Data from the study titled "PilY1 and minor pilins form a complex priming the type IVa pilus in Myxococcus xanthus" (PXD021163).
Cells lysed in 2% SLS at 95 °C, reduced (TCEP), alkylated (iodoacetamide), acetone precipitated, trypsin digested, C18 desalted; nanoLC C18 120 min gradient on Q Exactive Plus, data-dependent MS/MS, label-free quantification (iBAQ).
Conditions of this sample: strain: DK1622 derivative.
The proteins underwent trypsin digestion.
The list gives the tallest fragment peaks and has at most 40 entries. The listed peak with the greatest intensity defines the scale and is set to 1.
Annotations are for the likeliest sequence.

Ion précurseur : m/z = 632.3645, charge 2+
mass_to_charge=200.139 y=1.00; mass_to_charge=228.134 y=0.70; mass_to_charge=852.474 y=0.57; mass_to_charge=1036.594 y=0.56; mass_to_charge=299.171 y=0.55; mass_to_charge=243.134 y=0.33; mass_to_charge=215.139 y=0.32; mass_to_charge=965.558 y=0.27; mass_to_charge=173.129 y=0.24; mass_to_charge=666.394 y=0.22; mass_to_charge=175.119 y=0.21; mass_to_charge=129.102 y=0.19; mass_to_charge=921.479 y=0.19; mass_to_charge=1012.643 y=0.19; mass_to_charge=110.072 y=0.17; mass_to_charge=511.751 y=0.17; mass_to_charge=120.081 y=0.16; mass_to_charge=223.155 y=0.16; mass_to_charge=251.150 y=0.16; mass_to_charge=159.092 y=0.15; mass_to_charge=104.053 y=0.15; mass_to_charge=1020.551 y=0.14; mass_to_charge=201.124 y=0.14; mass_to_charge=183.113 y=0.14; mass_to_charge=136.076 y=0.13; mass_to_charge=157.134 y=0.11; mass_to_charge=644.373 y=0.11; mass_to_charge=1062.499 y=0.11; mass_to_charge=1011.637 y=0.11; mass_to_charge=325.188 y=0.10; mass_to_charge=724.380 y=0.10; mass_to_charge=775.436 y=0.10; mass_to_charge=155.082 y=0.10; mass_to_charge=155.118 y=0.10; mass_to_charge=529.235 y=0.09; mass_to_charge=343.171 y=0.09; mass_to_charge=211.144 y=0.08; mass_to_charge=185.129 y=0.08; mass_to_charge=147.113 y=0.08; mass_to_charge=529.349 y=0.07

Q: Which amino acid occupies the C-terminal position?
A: The residue is lysine (K).

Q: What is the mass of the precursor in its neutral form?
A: From (m/z − 1.00728) × 2 we get 1262.714 Da.

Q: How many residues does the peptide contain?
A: It contains 10 residues.

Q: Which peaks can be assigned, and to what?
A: 147.11 [y1 +K]; 666.39 [y5]; 852.47 [y6 +W]; 965.56 [y7 +I]; 1036.59 [y8 +A]; 228.13 [b2 +NI]; 299.17 [b3 +A]; 129.10 [y1-H2O]; 325.19 [y5-NH3²⁺]; 200.14 [a2]; 157.13 [internal-IA-CO]; 185.13 [internal-IA]; 136.08 [imm Y]; 159.09 [imm W]

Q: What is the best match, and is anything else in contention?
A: NIAIWSYIRK, 0.99
Probable second peptide in the scan: LEVGGYDALLGR, charge 2, m/z 631.84; its peaks: 175.12 [y1]; 243.13 [b2]; 529.35 [y5]; 644.37 [y6]; 921.48 [y9]; 1020.55 [y10]